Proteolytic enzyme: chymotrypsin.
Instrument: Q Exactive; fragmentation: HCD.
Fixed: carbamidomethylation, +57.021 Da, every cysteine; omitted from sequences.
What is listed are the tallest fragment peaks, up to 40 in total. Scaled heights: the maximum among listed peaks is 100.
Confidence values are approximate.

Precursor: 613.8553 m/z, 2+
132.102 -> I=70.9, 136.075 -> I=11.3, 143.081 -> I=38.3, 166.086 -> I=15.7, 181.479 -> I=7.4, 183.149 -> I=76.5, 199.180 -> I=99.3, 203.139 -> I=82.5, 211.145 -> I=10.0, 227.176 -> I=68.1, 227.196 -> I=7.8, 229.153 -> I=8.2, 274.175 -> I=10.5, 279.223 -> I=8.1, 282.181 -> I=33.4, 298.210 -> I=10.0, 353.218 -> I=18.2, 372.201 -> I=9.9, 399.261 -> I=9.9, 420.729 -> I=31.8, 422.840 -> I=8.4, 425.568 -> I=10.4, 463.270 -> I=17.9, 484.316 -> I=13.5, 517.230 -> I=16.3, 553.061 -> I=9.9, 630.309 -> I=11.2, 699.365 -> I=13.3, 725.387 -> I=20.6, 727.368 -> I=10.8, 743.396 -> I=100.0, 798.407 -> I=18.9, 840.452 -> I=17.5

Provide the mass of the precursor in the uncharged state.
That works out to 1225.696 Da: (m/z − 1.00728) × 2.

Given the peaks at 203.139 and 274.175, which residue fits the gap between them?
Delta = 71.036; match: alanine (A) (residue mass 71.037).

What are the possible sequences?
LIATSEQPIAAL (prob. 99%)

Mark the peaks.
132.102	y1
143.081	int(AA)
183.149	int(PI-CO)
199.180	a2
203.139	y2
211.145	int(PI)
227.176	b2
274.175	y3
282.181	int(PIA)
298.210	b3
353.218	int(PIAA)
399.261	b4
484.316	y5
725.387	b7-H2O
743.396	b7
840.452	b8